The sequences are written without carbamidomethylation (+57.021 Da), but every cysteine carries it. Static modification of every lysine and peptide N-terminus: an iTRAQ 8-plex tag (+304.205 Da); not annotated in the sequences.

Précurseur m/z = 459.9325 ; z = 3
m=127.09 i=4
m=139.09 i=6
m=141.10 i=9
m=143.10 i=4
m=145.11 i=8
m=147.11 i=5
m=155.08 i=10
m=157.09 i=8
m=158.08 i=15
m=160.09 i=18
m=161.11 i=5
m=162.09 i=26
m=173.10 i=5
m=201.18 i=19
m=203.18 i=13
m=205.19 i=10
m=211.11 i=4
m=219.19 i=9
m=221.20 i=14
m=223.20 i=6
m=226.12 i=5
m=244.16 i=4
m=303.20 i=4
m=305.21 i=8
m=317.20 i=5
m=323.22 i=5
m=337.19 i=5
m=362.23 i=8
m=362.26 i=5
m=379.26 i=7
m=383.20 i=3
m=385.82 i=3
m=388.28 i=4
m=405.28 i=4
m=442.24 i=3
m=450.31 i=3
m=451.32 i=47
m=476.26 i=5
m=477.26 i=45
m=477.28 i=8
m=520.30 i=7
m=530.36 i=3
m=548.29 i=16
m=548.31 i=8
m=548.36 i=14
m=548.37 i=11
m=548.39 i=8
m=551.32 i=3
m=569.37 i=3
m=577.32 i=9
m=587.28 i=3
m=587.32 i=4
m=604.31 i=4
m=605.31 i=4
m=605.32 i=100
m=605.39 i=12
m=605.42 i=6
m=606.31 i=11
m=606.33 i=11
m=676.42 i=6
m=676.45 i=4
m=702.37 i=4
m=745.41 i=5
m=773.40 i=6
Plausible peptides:
* GDAGPAGPK: 0.99
Elemental formula: C46[13C]14H100N16[15N]2O18 | Backbone bonds with an ion: 8 of 8 | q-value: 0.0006 | From protein: Collagen type I alpha 1 chain (COL1A1, A0ABI7YWL3) | Position in protein: 275-283 | Order not shown by the fragments: none
Ion assignments:
303.20	y3^2
362.23	b1
451.32	y1
477.26	b2
520.30	a3
548.29	b3
548.37	y2
577.32	a4
587.32	b4-H2O
605.32	b4
605.39	y3
676.42	y4
702.37	b5
745.41	a6
773.40	b6

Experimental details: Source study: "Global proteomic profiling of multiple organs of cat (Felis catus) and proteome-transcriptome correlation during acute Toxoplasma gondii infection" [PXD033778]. The sample was obtained from Felis catus. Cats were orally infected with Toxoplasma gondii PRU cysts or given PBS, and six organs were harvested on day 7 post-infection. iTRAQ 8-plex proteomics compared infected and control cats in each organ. Sample conditions: time: 7 days post-infection. Protease for the digest: trypsin. The instrument was TripleTOF 5600.